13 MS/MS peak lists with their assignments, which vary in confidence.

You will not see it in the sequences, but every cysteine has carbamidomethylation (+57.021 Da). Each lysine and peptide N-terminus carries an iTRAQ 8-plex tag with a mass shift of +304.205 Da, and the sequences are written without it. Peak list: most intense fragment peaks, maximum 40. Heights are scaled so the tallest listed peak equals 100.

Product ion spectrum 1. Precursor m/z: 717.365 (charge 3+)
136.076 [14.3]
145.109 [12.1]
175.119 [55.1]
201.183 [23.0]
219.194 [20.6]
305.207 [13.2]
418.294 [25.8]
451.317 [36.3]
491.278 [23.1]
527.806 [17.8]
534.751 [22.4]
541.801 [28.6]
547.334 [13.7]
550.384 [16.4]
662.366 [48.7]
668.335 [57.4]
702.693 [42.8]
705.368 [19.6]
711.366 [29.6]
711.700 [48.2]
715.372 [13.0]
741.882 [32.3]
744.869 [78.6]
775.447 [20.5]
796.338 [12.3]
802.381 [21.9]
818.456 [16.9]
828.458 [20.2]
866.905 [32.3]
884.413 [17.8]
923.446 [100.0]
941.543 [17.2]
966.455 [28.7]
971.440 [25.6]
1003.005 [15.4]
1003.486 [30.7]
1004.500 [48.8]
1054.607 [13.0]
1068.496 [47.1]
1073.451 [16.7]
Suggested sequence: none found
Neutral mass: 2149.073 Da

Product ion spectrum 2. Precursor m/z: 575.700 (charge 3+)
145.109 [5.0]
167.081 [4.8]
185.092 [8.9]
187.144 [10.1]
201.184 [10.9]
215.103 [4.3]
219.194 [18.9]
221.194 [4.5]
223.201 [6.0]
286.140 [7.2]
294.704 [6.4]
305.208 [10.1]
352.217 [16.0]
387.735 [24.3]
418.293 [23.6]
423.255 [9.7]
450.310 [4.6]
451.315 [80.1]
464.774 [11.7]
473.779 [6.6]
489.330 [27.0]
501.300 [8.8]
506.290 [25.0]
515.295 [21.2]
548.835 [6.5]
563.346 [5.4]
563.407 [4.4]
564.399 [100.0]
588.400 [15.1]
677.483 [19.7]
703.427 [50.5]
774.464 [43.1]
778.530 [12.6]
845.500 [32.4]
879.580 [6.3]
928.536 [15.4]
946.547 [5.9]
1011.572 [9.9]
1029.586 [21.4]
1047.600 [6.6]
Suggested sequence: LAVDAATTILK as its M+1 isotope 99%
Neutral mass: 1724.078 Da (M+1 peak)
Peak annotations:
mz,ion
451.315,y(1)+
564.399,y(2)+
677.483,y(3)+
778.530,y(4)+
879.580,y(5)+
418.293,b(1)+
489.330,b(2)+
588.400,b(3)+
703.427,b(4)+
774.464,b(5)+
845.500,b(6)+
946.547,b(7)+
1047.600,b(8)+
928.536,b(7)-H2O+
1029.586,b(8)-H2O+
215.103,int VD
286.140,int AVD

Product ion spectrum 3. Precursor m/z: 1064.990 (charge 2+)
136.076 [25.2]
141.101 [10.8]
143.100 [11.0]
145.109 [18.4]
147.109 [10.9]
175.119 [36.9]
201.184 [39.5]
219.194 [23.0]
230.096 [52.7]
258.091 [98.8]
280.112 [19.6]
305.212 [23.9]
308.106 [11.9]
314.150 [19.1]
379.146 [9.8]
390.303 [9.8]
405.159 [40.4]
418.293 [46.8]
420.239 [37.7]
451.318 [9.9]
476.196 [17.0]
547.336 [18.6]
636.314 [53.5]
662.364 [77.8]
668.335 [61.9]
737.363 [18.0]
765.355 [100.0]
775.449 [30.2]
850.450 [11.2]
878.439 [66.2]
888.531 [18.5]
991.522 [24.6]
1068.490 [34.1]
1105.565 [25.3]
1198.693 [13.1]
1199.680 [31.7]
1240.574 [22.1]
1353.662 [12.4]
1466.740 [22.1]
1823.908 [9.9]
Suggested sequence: DTDEIINYGFPCFAY 70%; or another sequence or form 30%
Neutral mass: 2127.965 Da
Peak annotations:
mz,ion
420.239,b(1)+
636.314,b(3)+
765.355,b(4)+
878.439,b(5)+
991.522,b(6)+
1105.565,b(7)+
737.363,a(4)+
850.450,a(5)+
405.159,int FPC
476.196,int PCFA
136.076,imm. Y
305.212,whole tag

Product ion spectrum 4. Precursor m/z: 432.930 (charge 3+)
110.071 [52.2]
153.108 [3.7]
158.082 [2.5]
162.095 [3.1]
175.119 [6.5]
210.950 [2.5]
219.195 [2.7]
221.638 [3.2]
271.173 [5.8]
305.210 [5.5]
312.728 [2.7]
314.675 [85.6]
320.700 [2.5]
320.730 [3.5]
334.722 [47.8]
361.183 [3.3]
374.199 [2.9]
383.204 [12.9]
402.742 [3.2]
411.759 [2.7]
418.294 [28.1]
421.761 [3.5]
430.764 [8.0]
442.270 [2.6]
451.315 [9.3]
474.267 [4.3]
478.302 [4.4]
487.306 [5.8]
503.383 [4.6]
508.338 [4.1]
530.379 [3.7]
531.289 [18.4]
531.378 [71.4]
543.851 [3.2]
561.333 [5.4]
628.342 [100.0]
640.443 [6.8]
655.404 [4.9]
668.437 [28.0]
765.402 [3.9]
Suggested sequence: LIHPGLGER as its M+1 isotope 99%
Neutral mass: 1295.768 Da (M+1 peak)
Peak annotations:
mz,ion
175.119,y(1)+
361.183,y(3)+
474.267,y(4)+
531.289,y(5)+
628.342,y(6)+
314.675,y(6)++
765.402,y(7)+
383.204,y(7)++
418.294,b(1)+
531.378,b(2)+
668.437,b(3)+
334.722,b(3)++
411.759,b(5)++
561.333,b(8)++
374.199,y(7)-H2O++
503.383,a(2)+
640.443,a(3)+
110.071,imm. H
305.210,whole tag

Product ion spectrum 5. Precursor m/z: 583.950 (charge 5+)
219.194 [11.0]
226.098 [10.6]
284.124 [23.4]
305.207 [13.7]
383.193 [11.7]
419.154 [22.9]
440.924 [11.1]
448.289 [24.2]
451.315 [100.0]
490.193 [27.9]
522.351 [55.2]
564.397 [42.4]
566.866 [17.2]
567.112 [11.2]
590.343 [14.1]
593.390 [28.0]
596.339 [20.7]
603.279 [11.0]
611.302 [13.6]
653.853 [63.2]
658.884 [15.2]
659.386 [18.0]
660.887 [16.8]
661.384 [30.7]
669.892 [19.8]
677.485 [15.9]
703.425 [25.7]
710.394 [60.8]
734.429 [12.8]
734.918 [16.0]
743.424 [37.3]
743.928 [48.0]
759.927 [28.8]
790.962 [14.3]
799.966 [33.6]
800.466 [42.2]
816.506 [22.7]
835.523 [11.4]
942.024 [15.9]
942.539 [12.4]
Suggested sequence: TGKPTGTSFLPADVVELAAK as its M+1 isotope 90%
Neutral mass: 2914.714 Da (M+1 peak)
Peak annotations:
mz,ion
451.315,y(1)+
522.351,y(2)+
593.390,y(3)+
835.523,y(5)+
658.884,y(10)++
448.289,b(3)++
669.892,b(8)++
743.424,b(9)++
799.966,b(10)++
660.887,b(8)-H2O++
661.384,b(8)-NH3++
734.429,b(9)-H2O++
734.918,b(9)-NH3++
790.962,b(10)-H2O++
284.124,int PAD
383.193,int PADV
611.302,int PADVVE
659.386,y(10)++ M+1
743.928,b(9)++ M+1
800.466,b(10)++ M+1

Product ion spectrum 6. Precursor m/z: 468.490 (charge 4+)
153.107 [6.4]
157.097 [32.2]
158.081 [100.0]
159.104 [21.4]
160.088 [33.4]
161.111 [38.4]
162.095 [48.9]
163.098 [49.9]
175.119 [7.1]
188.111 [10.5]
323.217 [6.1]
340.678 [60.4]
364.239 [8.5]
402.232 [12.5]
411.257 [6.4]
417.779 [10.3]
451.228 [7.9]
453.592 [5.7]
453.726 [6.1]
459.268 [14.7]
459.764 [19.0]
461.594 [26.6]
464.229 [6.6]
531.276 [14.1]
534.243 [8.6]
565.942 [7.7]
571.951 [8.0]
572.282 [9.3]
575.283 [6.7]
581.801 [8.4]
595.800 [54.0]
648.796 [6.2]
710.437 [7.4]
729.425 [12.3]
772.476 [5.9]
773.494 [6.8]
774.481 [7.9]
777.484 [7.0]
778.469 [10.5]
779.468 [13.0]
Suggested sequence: no confident match
Neutral mass: 1869.931 Da

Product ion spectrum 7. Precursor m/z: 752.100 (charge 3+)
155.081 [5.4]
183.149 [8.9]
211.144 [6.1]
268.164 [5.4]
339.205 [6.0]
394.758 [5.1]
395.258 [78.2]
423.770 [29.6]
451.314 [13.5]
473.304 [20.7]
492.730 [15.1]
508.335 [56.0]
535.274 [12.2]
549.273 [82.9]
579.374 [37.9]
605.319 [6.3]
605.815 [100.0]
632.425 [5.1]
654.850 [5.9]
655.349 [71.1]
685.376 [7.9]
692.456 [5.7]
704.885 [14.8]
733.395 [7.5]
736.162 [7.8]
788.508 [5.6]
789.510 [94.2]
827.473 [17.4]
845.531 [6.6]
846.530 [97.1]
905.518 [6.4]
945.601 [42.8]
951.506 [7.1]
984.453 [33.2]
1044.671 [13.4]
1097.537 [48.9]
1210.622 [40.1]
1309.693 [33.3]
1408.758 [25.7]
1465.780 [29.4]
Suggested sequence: SSEFDNILVVGPIAGK 99%
Neutral mass: 2253.278 Da
Cleavage: one end was not made by the enzyme
Peak annotations:
mz,ion
451.314,y(1)+
508.335,y(2)+
579.374,y(3)+
692.456,y(4)+
789.510,y(5)+
395.258,y(5)++
846.530,y(6)+
423.770,y(6)++
945.601,y(7)+
473.304,y(7)++
1044.671,y(8)+
984.453,b(6)+
1097.537,b(7)+
1210.622,b(8)+
1309.693,b(9)+
1408.758,b(10)+
1465.780,b(11)+
155.081,int GP
183.149,int PI-CO
211.144,int PI
268.164,int GPI

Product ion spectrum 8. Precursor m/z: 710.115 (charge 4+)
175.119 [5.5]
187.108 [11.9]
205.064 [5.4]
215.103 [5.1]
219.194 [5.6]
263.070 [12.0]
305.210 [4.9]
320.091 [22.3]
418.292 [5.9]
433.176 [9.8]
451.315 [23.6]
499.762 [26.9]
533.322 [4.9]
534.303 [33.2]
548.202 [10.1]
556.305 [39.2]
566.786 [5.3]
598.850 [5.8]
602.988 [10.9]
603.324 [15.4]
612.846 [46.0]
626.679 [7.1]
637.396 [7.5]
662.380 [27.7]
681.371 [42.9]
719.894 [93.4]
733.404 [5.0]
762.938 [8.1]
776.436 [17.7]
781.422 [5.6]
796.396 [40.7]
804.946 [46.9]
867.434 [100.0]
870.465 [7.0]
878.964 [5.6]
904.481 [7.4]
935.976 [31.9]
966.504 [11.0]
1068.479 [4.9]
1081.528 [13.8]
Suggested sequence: IDEAHQLIVN[Deamidated]LGM[Oxidation]DVADFPVYR as its M+1 isotope 90%
Neutral mass: 2836.431 Da (M+1 peak)
Peak annotations:
mz,ion
175.119,y(1)+
534.303,y(4)+
681.371,y(5)+
796.396,y(6)+
867.434,y(7)+
966.504,y(8)+
1081.528,y(9)+
418.292,b(1)+
533.322,b(2)+
733.404,b(4)+
870.465,b(5)+
499.762,b(6)++
556.305,b(7)++
612.846,b(8)++
662.380,b(9)++
719.894,b(10)++
776.436,b(11)++
804.946,b(12)++
935.976,b(14)++
187.108,int VN[Deamidated]-CO
205.064,int GM[Oxidation]
215.103,int VN[Deamidated]
263.070,int M[Oxidation]D
320.091,int GM[Oxidation]D
433.176,int N[Deamidated]LGM[Oxidation]
305.210,whole tag

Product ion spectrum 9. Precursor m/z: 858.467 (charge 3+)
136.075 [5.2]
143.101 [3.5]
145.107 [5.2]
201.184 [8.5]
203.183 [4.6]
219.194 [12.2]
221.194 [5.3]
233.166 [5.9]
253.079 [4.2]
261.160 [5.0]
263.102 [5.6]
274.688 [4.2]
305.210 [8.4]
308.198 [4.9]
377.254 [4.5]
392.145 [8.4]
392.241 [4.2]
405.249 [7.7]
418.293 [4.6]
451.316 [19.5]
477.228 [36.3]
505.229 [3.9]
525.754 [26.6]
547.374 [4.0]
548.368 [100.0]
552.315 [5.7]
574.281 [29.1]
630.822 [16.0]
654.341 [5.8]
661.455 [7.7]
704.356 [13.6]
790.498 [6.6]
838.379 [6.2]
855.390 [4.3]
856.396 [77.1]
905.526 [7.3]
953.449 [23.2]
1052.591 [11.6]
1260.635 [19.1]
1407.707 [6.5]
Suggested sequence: SFDSDPPPLFLFDELPK as its M+1 isotope 99%
Neutral mass: 2572.379 Da (M+1 peak)
Peak annotations:
mz,ion
451.316,y(1)+
548.368,y(2)+
274.688,y(2)++
661.455,y(3)+
790.498,y(4)+
905.526,y(5)+
1052.591,y(6)+
392.241,b(1)+
654.341,b(3)+
856.396,b(5)+
953.449,b(6)+
1260.635,b(9)+
1407.707,b(10)+
838.379,b(5)-H2O+
233.166,int LF-CO
261.160,int LF
263.102,int FD
308.198,int PPL
392.145,int FDE
405.249,int PPPL
505.229,int LFDE
552.315,int PPPLF
305.210,whole tag

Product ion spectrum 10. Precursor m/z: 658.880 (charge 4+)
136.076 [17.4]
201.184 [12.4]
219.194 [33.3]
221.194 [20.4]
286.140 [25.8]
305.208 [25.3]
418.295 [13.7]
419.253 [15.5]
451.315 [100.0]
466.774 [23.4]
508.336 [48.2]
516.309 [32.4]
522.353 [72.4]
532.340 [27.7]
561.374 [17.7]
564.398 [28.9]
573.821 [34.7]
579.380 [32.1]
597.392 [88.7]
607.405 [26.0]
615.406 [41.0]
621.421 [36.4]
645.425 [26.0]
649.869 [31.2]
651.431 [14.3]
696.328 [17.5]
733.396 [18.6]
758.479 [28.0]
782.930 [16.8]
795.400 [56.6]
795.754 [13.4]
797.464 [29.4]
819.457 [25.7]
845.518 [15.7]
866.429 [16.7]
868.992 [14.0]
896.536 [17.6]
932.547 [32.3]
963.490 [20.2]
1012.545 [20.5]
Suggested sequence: ELTADEIEKVVAVIQNPR 30%; or another sequence or form 70%
Neutral mass: 2631.491 Da
Peak annotations:
mz,ion
797.464,y(7)+
896.536,y(8)+
963.490,b(6)+
819.457,b(9)++
868.992,b(10)++

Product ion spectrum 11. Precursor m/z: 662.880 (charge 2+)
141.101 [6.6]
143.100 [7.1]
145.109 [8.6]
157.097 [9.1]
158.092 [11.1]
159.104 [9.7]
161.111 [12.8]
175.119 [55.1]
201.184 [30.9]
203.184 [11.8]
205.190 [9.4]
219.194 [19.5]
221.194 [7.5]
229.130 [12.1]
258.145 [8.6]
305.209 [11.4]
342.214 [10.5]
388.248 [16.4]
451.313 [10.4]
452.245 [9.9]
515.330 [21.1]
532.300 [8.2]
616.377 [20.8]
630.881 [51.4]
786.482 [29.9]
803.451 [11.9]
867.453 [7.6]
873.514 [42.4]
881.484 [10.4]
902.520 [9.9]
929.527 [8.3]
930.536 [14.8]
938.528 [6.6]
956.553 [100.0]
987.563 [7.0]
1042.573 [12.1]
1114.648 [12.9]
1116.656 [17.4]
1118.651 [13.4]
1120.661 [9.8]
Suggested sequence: M[Oxidation]SGITGVLAR 99%
Neutral mass: 1323.745 Da
Cleavage: one end was not made by the enzyme
Peak annotations:
mz,ion
175.119,y(1)+
515.330,y(5)+
616.377,y(6)+
786.482,y(8)+
873.514,y(9)+
452.245,b(1)+
867.453,b(6)+
158.092,y(1)-NH3+
229.130,y(2)-NH3+
342.214,y(3)-NH3+
532.300,b(3)-CH4SO+
803.451,b(6)-CH4SO+
902.520,b(7)-CH4SO+
630.881,p-CH4SO++
258.145,int SGI

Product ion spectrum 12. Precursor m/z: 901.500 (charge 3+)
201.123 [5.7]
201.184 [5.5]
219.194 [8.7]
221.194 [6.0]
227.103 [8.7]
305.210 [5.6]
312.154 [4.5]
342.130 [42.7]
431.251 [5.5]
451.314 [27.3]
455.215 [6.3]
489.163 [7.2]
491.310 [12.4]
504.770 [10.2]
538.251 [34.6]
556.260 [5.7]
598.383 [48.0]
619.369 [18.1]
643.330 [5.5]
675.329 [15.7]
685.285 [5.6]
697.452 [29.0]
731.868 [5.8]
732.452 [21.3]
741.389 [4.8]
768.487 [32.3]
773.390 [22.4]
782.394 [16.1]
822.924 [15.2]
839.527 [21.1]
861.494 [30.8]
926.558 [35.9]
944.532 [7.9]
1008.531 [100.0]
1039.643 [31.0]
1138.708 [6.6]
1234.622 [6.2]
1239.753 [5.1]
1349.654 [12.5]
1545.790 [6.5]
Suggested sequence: SVQIEM[Oxidation]PEDLTVISAAVFK as its M+1 isotope 99%
Neutral mass: 2701.478 Da (M+1 peak)
Peak annotations:
mz,ion
451.314,y(1)+
598.383,y(2)+
697.452,y(3)+
768.487,y(4)+
839.527,y(5)+
926.558,y(6)+
1039.643,y(7)+
1138.708,y(8)+
1239.753,y(9)+
491.310,b(2)+
619.369,b(3)+
732.452,b(4)+
861.494,b(5)+
1008.531,b(6)+
1234.622,b(8)+
1349.654,b(9)+
944.532,b(6)-CH4SO+
201.123,int TV
227.103,int PE
342.130,int PED
455.215,int PEDL
489.163,int M[Oxidation]PED
556.260,int PEDLT
305.210,whole tag

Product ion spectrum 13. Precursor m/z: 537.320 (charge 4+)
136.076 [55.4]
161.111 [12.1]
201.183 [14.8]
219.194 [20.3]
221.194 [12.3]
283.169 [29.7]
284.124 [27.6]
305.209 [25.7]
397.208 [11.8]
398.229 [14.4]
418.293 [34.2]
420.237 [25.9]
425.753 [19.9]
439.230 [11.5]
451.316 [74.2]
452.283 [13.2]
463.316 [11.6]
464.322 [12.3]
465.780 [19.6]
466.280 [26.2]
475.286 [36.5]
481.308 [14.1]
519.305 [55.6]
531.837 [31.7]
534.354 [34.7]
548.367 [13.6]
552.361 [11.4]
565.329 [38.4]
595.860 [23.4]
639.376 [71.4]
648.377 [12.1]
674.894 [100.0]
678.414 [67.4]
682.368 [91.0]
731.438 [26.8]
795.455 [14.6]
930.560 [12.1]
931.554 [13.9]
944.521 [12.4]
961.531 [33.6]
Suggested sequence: DVYIASQLVGKEGR as its M+3 isotope 99%
Neutral mass: 2145.251 Da (M+3 peak)
Peak annotations:
mz,ion
425.753,y(5)++
475.286,y(6)++
531.837,y(7)++
595.860,y(8)++
639.376,y(9)++
674.894,y(10)++
731.438,y(11)++
420.237,b(1)+
519.305,b(2)+
682.368,b(3)+
795.455,b(4)+
931.554,y(6)-H2O+
466.280,y(6)-H2O++
136.076,imm. Y
305.209,whole tag

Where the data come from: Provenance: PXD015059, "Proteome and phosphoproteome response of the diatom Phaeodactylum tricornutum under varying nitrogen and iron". Derived from Phaeodactylum tricornutum. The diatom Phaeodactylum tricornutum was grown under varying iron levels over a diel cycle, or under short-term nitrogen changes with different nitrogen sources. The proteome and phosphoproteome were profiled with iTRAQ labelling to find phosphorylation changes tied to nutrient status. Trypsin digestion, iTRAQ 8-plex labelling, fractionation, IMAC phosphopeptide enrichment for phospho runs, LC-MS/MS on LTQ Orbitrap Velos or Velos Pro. Proteolytic enzyme: trypsin. Spectra were acquired on LTQ Orbitrap Velos.